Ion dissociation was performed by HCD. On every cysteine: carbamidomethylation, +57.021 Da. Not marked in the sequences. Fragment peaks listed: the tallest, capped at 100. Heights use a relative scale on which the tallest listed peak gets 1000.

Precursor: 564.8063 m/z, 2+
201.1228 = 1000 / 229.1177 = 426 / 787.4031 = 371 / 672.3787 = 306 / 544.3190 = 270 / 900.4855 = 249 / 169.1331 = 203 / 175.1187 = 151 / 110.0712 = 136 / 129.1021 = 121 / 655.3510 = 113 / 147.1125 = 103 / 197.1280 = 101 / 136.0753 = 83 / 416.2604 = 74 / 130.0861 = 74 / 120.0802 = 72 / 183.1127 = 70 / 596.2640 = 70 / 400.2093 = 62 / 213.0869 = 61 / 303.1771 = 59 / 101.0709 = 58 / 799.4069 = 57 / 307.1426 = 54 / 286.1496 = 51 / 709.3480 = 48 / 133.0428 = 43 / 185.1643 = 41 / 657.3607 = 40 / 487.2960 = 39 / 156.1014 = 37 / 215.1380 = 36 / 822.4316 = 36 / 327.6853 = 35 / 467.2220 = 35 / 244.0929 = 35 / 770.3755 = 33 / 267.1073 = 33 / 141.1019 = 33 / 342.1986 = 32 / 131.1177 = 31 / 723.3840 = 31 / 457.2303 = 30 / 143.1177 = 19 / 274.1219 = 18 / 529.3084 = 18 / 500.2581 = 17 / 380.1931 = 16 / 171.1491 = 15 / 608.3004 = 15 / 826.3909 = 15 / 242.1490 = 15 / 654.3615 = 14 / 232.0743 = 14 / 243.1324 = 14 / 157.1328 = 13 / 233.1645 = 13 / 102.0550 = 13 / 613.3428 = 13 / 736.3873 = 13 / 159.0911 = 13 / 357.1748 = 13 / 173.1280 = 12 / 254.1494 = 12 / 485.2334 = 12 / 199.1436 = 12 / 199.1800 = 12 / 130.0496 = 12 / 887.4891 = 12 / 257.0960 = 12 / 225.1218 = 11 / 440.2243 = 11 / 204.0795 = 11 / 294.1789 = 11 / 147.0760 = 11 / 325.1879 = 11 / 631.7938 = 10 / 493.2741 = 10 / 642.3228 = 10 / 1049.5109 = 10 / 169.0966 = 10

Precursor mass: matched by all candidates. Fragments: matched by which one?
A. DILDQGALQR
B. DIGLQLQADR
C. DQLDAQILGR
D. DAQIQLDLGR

Candidate A. Matched b and y ions: 11 for A, 3 for B, 3 for C and 1 for D.

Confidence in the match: 90%
Fragment matches:
201.1228,a2
229.1177,b2
787.4031,y7
672.3787,y6
544.3190,y5
900.4855,y8
175.1187,y1
655.3510,y6-NH3
416.2604,y3
303.1771,y2
101.0709,imm. Q
286.1496,y2-NH3
487.2960,y4
244.0929,internal DQ
770.3755,y7-NH3
342.1986,b3
457.2303,b4
242.1490,internal LQ
357.1748,internal LDQ